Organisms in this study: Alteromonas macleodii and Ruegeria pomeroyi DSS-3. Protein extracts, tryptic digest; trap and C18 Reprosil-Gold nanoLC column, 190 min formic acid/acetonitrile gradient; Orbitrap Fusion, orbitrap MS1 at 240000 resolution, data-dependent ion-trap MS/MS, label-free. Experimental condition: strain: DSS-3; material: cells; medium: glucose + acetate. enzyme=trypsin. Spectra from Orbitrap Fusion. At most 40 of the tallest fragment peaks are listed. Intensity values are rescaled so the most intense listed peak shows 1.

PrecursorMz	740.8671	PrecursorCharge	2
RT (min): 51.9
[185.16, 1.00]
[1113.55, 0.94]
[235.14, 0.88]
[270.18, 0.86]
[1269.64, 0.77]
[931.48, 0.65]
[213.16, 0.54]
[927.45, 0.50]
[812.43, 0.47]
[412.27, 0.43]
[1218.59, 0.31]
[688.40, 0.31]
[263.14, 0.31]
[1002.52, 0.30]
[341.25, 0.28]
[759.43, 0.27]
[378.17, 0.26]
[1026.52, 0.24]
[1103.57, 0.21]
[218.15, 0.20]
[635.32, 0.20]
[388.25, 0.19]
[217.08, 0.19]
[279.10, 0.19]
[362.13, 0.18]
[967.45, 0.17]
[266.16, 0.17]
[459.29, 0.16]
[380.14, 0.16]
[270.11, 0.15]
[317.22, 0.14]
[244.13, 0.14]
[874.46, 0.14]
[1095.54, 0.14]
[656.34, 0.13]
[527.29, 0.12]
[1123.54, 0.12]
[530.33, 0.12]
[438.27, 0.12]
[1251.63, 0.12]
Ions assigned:
218.15 y2
317.22 y3
388.25 y4
459.29 y5
530.33 y6
688.40 y8
759.43 y9
874.46 y10
931.48 y11
1002.52 y12
1103.57 y13
1218.59 y14
263.14 b2
378.17 b3
235.14 a2
244.13 TAA internal
362.13 YDT-H2O internal
380.14 YDT internal
Candidate: VYDTAGDAGTAAAVAK (0.99)
Elemental formula: C63H101N17O24 | Intensity explained: 39% | Cleavages seen: 12 of 15 | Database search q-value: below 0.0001 | Taxon: Ruegeria pomeroyi | Measured neutral mass: 1479.720 Da
Apparently also in the isolation window: VIGVSVDGVEDHKK, 2+, precursor 741.40. Ions: b2 213.16, b3 270.18, y3 412.27, y4 527.29, y5 656.34, y7 812.43, y8 927.45, y9 1026.52, y10 1113.55, y12 1269.64